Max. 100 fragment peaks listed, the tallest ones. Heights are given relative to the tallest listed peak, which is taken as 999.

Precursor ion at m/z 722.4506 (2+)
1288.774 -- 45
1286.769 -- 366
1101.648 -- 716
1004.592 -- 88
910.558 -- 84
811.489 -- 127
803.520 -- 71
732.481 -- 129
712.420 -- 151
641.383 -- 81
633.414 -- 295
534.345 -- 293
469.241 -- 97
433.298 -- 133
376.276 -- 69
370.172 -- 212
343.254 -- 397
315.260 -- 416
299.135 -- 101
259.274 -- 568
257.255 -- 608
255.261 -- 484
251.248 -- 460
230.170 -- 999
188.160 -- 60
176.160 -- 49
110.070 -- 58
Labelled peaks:
ion	m/z
tag ion	230.17
internal-PSN	299.14
a1	315.26
b1	343.25
internal-PSNA	370.17
y1	376.28
y2	433.30
internal-PSNAV	469.24
y3	534.35
y4	633.41
b4	641.38
b5	712.42
y5	732.48
y6	803.52
b6	811.49
b7	910.56
y8	1004.59
y9	1101.65
Candidate: (+229.16)-LPSNAVVTGK(+229.16)
Est. probability: 0.99
Modified residues: a TMT 6/10/11-plex tag on the N-terminus and a TMT 6/10/11-plex tag on K10 | Formula: C59[13C]8H116N14[15N]2O18 | Theoretical neutral mass: 1442.8863 Da | Explained intensity: 62% | Cleavages seen: 8 of 9 | From protein: Melanoma-associated antigen p97 (MGAL_10B061956, A0A8B6ENF7) | Position in protein: 661-670 | Species: Mytilus galloprovincialis | Measured neutral mass: 1442.887 Da | Order not shown by the fragments: S3-N4

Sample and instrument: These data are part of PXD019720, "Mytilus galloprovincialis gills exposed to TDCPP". The sample comes from Mytilus galloprovincialis. The sample: run type: fraction series; material: gills; mixed conditions: control, solvent control (acetone) and TDCPP 10 µg/L at 7 and 28 days; extract: high pH reversed-phase peptide fraction; fraction: fraction 7. Protease for the digest: trypsin. Measured on LTQ Orbitrap Elite.